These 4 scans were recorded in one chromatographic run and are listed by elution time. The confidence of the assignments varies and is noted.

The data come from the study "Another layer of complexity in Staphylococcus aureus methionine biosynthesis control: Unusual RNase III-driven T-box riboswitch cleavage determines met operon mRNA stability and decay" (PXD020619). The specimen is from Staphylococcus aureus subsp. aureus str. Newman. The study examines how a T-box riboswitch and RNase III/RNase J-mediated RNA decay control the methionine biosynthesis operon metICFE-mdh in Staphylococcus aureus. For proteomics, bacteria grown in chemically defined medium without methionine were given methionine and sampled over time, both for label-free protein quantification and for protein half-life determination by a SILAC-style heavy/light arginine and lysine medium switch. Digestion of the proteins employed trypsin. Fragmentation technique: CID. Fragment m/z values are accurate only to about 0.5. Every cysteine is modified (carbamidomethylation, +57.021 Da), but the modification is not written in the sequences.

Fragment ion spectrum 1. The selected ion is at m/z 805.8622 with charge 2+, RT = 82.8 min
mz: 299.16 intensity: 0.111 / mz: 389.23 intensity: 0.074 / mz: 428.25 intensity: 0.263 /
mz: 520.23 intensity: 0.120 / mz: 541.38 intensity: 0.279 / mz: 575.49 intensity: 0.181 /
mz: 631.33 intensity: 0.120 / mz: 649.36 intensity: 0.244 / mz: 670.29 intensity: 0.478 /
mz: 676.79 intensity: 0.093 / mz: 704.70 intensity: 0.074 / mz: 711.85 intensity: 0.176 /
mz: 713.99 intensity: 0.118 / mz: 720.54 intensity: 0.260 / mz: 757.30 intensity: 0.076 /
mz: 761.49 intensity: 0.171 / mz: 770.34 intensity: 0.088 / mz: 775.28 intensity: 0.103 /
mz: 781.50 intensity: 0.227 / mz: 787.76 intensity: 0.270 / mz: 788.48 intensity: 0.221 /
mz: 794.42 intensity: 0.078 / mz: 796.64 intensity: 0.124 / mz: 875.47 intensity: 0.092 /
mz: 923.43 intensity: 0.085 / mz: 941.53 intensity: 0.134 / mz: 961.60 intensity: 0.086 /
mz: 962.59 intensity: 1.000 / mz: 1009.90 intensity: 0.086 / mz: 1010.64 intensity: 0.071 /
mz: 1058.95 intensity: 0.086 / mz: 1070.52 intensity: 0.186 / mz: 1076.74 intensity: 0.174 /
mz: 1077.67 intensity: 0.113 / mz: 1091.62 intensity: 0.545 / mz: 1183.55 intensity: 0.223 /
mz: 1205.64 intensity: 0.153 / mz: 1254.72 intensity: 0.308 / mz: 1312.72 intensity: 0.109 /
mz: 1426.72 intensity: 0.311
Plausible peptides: {"ALGDYEYEEIENR(+10)": 0.99}
Mods: a heavy SILAC label on R13
Elemental formula: C63[13C]6H101N13[15N]4O27
Explained intensity: 67%
Protein match: Probable DNA-directed RNA polymerase subunit delta (rpoE, A6QIX2)
Peak assignments:
mz: 299.16 intensity: 0.111 label: y_2 / mz: 389.23 intensity: 0.074 label: n/a / mz: 428.25 intensity: 0.263 label: y_3 /
mz: 520.23 intensity: 0.120 label: b_5 / mz: 541.38 intensity: 0.279 label: y_4 / mz: 575.49 intensity: 0.181 label: n/a /
mz: 631.33 intensity: 0.120 label: b_6-H2O / mz: 649.36 intensity: 0.244 label: b_6 / mz: 670.29 intensity: 0.478 label: y_5 /
mz: 676.79 intensity: 0.093 label: n/a / mz: 704.70 intensity: 0.074 label: n/a / mz: 711.85 intensity: 0.176 label: n/a /
mz: 713.99 intensity: 0.118 label: y_11++ / mz: 720.54 intensity: 0.260 label: n/a / mz: 757.30 intensity: 0.076 label: n/a /
mz: 761.49 intensity: 0.171 label: y_12-H2O++ / mz: 770.34 intensity: 0.088 label: y_12++ / mz: 775.28 intensity: 0.103 label: n/a /
mz: 781.50 intensity: 0.227 label: y_6-H2O / mz: 787.76 intensity: 0.270 label: n/a / mz: 788.48 intensity: 0.221 label: n/a /
mz: 794.42 intensity: 0.078 label: b_7-H2O / mz: 796.64 intensity: 0.124 label: n/a / mz: 875.47 intensity: 0.092 label: n/a /
mz: 923.43 intensity: 0.085 label: b_8-H2O / mz: 941.53 intensity: 0.134 label: b_8 / mz: 961.60 intensity: 0.086 label: n/a /
mz: 962.59 intensity: 1.000 label: y_7 / mz: 1009.90 intensity: 0.086 label: n/a / mz: 1010.64 intensity: 0.071 label: n/a /
mz: 1058.95 intensity: 0.086 label: n/a / mz: 1070.52 intensity: 0.186 label: b_9 / mz: 1076.74 intensity: 0.174 label: n/a /
mz: 1077.67 intensity: 0.113 label: n/a / mz: 1091.62 intensity: 0.545 label: y_8 / mz: 1183.55 intensity: 0.223 label: b_10 /
mz: 1205.64 intensity: 0.153 label: n/a / mz: 1254.72 intensity: 0.308 label: y_9 / mz: 1312.72 intensity: 0.109 label: b_11 /
mz: 1426.72 intensity: 0.311 label: y_11

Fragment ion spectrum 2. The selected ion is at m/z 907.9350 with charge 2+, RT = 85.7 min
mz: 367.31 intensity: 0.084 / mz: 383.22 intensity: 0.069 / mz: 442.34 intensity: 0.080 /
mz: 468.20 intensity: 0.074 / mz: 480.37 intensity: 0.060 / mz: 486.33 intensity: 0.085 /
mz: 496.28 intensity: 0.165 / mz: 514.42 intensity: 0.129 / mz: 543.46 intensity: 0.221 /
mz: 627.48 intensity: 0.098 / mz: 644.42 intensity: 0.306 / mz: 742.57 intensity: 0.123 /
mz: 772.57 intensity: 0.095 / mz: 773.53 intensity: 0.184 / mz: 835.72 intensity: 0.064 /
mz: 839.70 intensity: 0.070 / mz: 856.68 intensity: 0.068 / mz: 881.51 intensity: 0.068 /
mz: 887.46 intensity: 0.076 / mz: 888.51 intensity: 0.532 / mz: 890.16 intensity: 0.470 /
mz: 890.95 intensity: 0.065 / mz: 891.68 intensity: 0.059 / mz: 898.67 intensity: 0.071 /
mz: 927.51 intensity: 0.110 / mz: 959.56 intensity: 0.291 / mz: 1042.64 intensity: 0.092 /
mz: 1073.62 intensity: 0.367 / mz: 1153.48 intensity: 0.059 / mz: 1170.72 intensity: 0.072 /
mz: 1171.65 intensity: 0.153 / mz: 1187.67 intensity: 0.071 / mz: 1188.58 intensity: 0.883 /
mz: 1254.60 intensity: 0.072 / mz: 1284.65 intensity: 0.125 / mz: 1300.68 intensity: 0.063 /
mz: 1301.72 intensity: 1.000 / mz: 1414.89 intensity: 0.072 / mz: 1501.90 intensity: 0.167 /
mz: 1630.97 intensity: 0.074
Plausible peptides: {"ALESIIDNADETTQER(+10)": 0.99}
Mods: a heavy SILAC label on R16
Elemental formula: C67[13C]6H121N17[15N]4O32
Explained intensity: 79%
Protein match: 3-hydroxy-3-methylglutaryl coenzyme A synthase (mvaS, A0A0H3KAI2)
Peak assignments:
mz: 367.31 intensity: 0.084 label: n/a / mz: 383.22 intensity: 0.069 label: b_4-H2O / mz: 442.34 intensity: 0.080 label: y_3 /
mz: 468.20 intensity: 0.074 label: n/a / mz: 480.37 intensity: 0.060 label: y_8++ / mz: 486.33 intensity: 0.085 label: a_5 /
mz: 496.28 intensity: 0.165 label: b_5-H2O / mz: 514.42 intensity: 0.129 label: b_5 / mz: 543.46 intensity: 0.221 label: y_4 /
mz: 627.48 intensity: 0.098 label: b_6 / mz: 644.42 intensity: 0.306 label: y_5 / mz: 742.57 intensity: 0.123 label: b_7 /
mz: 772.57 intensity: 0.095 label: n/a / mz: 773.53 intensity: 0.184 label: y_6 / mz: 835.72 intensity: 0.064 label: n/a /
mz: 839.70 intensity: 0.070 label: n/a / mz: 856.68 intensity: 0.068 label: b_8 / mz: 881.51 intensity: 0.068 label: n/a /
mz: 887.46 intensity: 0.076 label: n/a / mz: 888.51 intensity: 0.532 label: y_7 / mz: 890.16 intensity: 0.470 label: n/a /
mz: 890.95 intensity: 0.065 label: n/a / mz: 891.68 intensity: 0.059 label: n/a / mz: 898.67 intensity: 0.071 label: n/a /
mz: 927.51 intensity: 0.110 label: b_9 / mz: 959.56 intensity: 0.291 label: y_8 / mz: 1042.64 intensity: 0.092 label: b_10 /
mz: 1073.62 intensity: 0.367 label: y_9 / mz: 1153.48 intensity: 0.059 label: n/a / mz: 1170.72 intensity: 0.072 label: y_10-H2O /
mz: 1171.65 intensity: 0.153 label: b_11 / mz: 1187.67 intensity: 0.071 label: n/a / mz: 1188.58 intensity: 0.883 label: y_10 /
mz: 1254.60 intensity: 0.072 label: b_12-H2O / mz: 1284.65 intensity: 0.125 label: y_11-NH3 / mz: 1300.68 intensity: 0.063 label: n/a /
mz: 1301.72 intensity: 1.000 label: y_11 / mz: 1414.89 intensity: 0.072 label: y_12 / mz: 1501.90 intensity: 0.167 label: y_13 or b_14 /
mz: 1630.97 intensity: 0.074 label: n/a

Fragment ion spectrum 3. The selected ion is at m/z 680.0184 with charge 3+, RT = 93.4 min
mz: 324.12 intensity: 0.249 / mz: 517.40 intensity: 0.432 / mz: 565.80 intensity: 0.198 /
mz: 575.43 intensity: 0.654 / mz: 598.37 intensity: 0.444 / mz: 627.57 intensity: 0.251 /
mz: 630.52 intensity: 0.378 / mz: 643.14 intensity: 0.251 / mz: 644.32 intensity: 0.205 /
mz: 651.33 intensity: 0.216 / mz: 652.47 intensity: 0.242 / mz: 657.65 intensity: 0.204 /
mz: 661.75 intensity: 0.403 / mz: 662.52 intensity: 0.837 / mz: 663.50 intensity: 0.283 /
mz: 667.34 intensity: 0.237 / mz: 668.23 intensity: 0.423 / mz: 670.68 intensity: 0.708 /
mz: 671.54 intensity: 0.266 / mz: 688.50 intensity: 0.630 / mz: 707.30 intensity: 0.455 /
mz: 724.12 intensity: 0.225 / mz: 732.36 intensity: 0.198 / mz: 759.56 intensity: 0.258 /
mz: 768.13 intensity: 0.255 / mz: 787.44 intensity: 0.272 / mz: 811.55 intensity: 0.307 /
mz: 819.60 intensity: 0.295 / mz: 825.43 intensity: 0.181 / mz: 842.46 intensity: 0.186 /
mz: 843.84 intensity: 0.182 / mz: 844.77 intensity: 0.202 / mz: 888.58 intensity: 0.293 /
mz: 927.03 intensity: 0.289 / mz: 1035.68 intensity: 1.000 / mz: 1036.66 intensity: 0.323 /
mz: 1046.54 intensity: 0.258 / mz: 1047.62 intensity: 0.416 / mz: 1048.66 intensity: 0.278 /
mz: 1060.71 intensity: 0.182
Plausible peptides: {"SNK(+8)PGVLDDEGMVLYLNR(+10)": 0.55, "SNK(+8)PGVIDDEGMVLYLNR(+10)": 0.20}
Peak assignments under the best match:
mz: 324.12 intensity: 0.249 label: n/a / mz: 517.40 intensity: 0.432 label: n/a / mz: 565.80 intensity: 0.198 label: n/a /
mz: 575.43 intensity: 0.654 label: y_4 / mz: 598.37 intensity: 0.444 label: n/a / mz: 627.57 intensity: 0.251 label: n/a /
mz: 630.52 intensity: 0.378 label: n/a / mz: 643.14 intensity: 0.251 label: n/a / mz: 644.32 intensity: 0.205 label: n/a /
mz: 651.33 intensity: 0.216 label: y_17+++ / mz: 652.47 intensity: 0.242 label: n/a / mz: 657.65 intensity: 0.204 label: n/a /
mz: 661.75 intensity: 0.403 label: n/a / mz: 662.52 intensity: 0.837 label: n/a / mz: 663.50 intensity: 0.283 label: n/a /
mz: 667.34 intensity: 0.237 label: n/a / mz: 668.23 intensity: 0.423 label: y_11++ / mz: 670.68 intensity: 0.708 label: n/a /
mz: 671.54 intensity: 0.266 label: n/a / mz: 688.50 intensity: 0.630 label: y_5 / mz: 707.30 intensity: 0.455 label: n/a /
mz: 724.12 intensity: 0.225 label: n/a / mz: 732.36 intensity: 0.198 label: b_14++ / mz: 759.56 intensity: 0.258 label: n/a /
mz: 768.13 intensity: 0.255 label: n/a / mz: 787.44 intensity: 0.272 label: y_6 / mz: 811.55 intensity: 0.307 label: n/a /
mz: 819.60 intensity: 0.295 label: b_8 / mz: 825.43 intensity: 0.181 label: n/a / mz: 842.46 intensity: 0.186 label: n/a /
mz: 843.84 intensity: 0.182 label: n/a / mz: 844.77 intensity: 0.202 label: n/a / mz: 888.58 intensity: 0.293 label: n/a /
mz: 927.03 intensity: 0.289 label: n/a / mz: 1035.68 intensity: 1.000 label: n/a / mz: 1036.66 intensity: 0.323 label: n/a /
mz: 1046.54 intensity: 0.258 label: n/a / mz: 1047.62 intensity: 0.416 label: n/a / mz: 1048.66 intensity: 0.278 label: n/a /
mz: 1060.71 intensity: 0.182 label: n/a

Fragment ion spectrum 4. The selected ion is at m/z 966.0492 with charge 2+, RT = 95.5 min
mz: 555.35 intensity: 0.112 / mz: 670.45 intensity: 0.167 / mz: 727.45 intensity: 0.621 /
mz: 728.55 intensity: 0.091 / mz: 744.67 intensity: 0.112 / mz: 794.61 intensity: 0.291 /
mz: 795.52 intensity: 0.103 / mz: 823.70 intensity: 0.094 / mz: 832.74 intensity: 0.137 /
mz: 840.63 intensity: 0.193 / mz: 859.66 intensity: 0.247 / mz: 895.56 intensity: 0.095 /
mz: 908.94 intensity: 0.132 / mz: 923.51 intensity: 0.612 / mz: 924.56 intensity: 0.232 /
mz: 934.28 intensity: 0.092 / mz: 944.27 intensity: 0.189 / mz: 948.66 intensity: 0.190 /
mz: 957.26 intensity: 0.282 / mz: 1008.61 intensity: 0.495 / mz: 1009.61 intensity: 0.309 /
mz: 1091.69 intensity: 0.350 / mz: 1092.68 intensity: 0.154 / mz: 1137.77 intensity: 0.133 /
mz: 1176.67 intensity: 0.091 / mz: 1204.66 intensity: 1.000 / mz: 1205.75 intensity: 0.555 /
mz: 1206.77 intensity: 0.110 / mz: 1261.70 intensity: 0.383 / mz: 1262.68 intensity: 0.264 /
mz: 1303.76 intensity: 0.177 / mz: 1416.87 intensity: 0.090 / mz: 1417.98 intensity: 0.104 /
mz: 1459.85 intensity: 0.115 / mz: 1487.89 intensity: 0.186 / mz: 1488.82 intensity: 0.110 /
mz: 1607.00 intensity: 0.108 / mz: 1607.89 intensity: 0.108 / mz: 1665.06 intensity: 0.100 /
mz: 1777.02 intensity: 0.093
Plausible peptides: {"NVMVALR(+10)EPALGPTFGIK(+8)": 0.99}
Mods: a heavy SILAC label on R7 and a heavy SILAC label on K18
Elemental formula: C75[13C]12H145N17[15N]6O23S
Explained intensity: 89%
Protein match: Formate--tetrahydrofolate ligase (fhs, A6QHR5)
Peak assignments:
mz: 555.35 intensity: 0.112 label: y_5-H2O / mz: 670.45 intensity: 0.167 label: y_6 / mz: 727.45 intensity: 0.621 label: y_7 /
mz: 728.55 intensity: 0.091 label: y_7 isotope / mz: 744.67 intensity: 0.112 label: y_14++ / mz: 794.61 intensity: 0.291 label: b_7 /
mz: 795.52 intensity: 0.103 label: b_7 isotope / mz: 823.70 intensity: 0.094 label: n/a / mz: 832.74 intensity: 0.137 label: b_16++ /
mz: 840.63 intensity: 0.193 label: y_8 / mz: 859.66 intensity: 0.247 label: y_16++ / mz: 895.56 intensity: 0.095 label: a_8 /
mz: 908.94 intensity: 0.132 label: n/a / mz: 923.51 intensity: 0.612 label: b_8 / mz: 924.56 intensity: 0.232 label: b_8 isotope /
mz: 934.28 intensity: 0.092 label: n/a / mz: 944.27 intensity: 0.189 label: n/a / mz: 948.66 intensity: 0.190 label: n/a /
mz: 957.26 intensity: 0.282 label: prec-H2O++ / mz: 1008.61 intensity: 0.495 label: y_10 / mz: 1009.61 intensity: 0.309 label: y_10 isotope /
mz: 1091.69 intensity: 0.350 label: b_10 / mz: 1092.68 intensity: 0.154 label: b_10 isotope / mz: 1137.77 intensity: 0.133 label: y_11 /
mz: 1176.67 intensity: 0.091 label: a_11 / mz: 1204.66 intensity: 1.000 label: b_11 / mz: 1205.75 intensity: 0.555 label: b_11 isotope /
mz: 1206.77 intensity: 0.110 label: n/a / mz: 1261.70 intensity: 0.383 label: b_12 / mz: 1262.68 intensity: 0.264 label: b_12 isotope /
mz: 1303.76 intensity: 0.177 label: y_12 / mz: 1416.87 intensity: 0.090 label: y_13 / mz: 1417.98 intensity: 0.104 label: n/a /
mz: 1459.85 intensity: 0.115 label: b_14 / mz: 1487.89 intensity: 0.186 label: y_14 / mz: 1488.82 intensity: 0.110 label: y_14 isotope /
mz: 1607.00 intensity: 0.108 label: b_15 / mz: 1607.89 intensity: 0.108 label: b_15 isotope / mz: 1665.06 intensity: 0.100 label: n/a /
mz: 1777.02 intensity: 0.093 label: b_17